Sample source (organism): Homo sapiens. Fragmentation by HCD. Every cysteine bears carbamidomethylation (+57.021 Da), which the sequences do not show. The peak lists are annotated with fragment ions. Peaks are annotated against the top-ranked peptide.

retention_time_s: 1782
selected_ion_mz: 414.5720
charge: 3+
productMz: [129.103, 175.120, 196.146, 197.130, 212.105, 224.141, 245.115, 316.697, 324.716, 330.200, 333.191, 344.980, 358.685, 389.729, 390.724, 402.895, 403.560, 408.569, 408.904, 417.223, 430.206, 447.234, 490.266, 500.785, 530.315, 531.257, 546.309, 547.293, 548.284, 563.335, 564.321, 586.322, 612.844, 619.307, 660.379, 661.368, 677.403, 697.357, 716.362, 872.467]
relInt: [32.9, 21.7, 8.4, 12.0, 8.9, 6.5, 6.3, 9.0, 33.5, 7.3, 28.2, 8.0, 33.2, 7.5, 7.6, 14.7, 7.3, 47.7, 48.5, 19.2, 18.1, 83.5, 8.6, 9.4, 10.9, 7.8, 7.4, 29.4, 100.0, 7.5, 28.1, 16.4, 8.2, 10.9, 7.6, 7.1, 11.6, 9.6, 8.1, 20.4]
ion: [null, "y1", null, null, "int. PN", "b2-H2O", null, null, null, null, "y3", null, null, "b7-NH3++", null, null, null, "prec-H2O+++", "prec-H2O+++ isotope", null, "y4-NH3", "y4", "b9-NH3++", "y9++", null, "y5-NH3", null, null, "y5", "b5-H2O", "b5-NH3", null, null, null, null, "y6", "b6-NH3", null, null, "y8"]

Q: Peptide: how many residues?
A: Number of residues: 11.

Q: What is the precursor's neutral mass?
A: It comes to 1240.694 Da, via (m/z − 1.00728) × 3.

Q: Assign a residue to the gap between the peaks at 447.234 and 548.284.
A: Spacing 101.050 -> threonine (T), residue mass 101.048.

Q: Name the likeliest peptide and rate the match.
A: QLKPNITNSAR
Match probability: 0.99